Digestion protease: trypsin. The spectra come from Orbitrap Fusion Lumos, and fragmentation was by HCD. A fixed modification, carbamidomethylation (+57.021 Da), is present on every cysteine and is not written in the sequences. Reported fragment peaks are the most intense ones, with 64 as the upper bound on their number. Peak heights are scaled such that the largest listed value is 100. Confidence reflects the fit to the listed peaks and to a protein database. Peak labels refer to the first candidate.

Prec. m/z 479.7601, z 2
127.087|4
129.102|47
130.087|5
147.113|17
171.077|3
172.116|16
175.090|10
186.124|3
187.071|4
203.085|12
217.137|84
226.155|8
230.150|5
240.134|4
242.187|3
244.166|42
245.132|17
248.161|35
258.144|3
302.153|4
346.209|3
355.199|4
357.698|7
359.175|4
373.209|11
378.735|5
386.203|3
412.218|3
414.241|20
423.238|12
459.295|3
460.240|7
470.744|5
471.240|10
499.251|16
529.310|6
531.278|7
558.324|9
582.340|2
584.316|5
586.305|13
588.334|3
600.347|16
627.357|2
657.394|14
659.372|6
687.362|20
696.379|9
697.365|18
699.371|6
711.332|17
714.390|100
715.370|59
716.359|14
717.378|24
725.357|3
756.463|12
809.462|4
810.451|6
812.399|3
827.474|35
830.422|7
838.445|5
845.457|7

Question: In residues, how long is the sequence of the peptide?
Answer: 8 residues in total.

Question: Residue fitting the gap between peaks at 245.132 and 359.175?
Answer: Observed 114.043, residue mass 114.043, matched to asparagine (N).

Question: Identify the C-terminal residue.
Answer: Residue: lysine (K).

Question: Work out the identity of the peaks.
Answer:
mz,ion
147.113,y1 +K
244.166,y2 +P
373.209,y3 +E
529.310,y4 +R
600.347,y5 +A
714.390,y6 +N
357.698,y6(2+)
827.474,y7 +L
414.241,y7(2+)
245.132,b2 +ML
359.175,b3 +N
129.102,y1-18
130.087,y1-17
226.155,y2-18
355.199,y3-18
582.340,y5-18
696.379,y6-18
697.365,y6-17
809.462,y7-18
810.451,y7-17
217.137,a2

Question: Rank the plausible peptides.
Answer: MLNAREPK, confident

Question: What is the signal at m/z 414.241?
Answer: m/z 414.241 is assigned as y7(2+), that is, the last 7 residues (LNAREPK), charge 2+.

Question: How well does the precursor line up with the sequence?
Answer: Against the calculated m/z of 479.7606, the error is -1.0 ppm.

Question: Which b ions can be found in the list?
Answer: b2 and b3.

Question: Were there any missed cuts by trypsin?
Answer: 1, on the C-terminal side of R5.